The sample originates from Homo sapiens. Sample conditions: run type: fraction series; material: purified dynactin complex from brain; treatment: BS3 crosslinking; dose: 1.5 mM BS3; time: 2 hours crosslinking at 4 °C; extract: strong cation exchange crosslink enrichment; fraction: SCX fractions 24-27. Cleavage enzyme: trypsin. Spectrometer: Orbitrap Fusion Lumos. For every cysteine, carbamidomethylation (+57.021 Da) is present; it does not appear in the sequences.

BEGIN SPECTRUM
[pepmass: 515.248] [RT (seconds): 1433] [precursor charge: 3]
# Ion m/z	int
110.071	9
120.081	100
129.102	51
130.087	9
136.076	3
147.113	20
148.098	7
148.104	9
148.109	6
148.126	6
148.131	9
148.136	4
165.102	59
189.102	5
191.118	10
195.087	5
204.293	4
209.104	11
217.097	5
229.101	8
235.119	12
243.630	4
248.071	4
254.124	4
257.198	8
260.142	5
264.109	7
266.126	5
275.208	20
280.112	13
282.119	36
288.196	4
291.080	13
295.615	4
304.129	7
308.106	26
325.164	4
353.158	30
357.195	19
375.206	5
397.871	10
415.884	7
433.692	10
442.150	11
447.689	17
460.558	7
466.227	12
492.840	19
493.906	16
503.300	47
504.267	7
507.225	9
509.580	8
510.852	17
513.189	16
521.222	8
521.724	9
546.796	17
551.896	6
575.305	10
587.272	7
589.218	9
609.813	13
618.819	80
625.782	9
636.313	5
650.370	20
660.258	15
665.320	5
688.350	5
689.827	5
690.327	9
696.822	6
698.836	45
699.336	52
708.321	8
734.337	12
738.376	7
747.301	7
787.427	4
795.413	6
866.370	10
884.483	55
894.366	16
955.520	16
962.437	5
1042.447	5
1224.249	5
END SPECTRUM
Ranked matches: {"FCSGHAPHFPMKK": "high"}
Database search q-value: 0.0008; Source protein: Striatin-interacting protein 1 (STRIP1, Q5VSL9); Protein positions: 273-285; Taxon: Homo sapiens; Stretches of unproven order: P10-M11
Interpreted peaks: 110.07 = immonium H, 120.08 = immonium F, 129.10 = y1-H2O+, 130.09 = y1-NH3+, 147.11 = y1+, 195.09 = int. GH, 209.10 = int. HA, 229.10 = int. PM, 235.12 = int. PH, 248.07 = int. CS, 257.20 = y2-H2O+, 260.14 = int. MK, 264.11 = int. SGH-H2O, 266.13 = int. GHA, 275.21 = y2+, 280.11 = a2+, 282.12 = int. SGH, 308.11 = b2+, 353.16 = int. SGHA, 357.20 = int. PMK, 442.15 = int. CSGH, 447.69 = b8++, 466.23 = y12+++, 503.30 = y4+, 504.27 = int. FPMK, 509.58 = parent-NH3+++, 521.22 = b9++, 521.72 = b9++ 13C, 546.80 = y9++, 575.31 = y10++, 589.22 = b5+, 609.81 = y11-H2O++, 618.82 = y11++, 650.37 = y5+, 660.26 = b6+, 689.83 = y12-H2O++, 690.33 = y12-NH3++, 698.84 = y12++, 699.34 = y12++ 13C, 738.38 = int. PHFPMK, 787.43 = y6+, 866.37 = a8+, 884.48 = y7+, 894.37 = b8+, 955.52 = y8+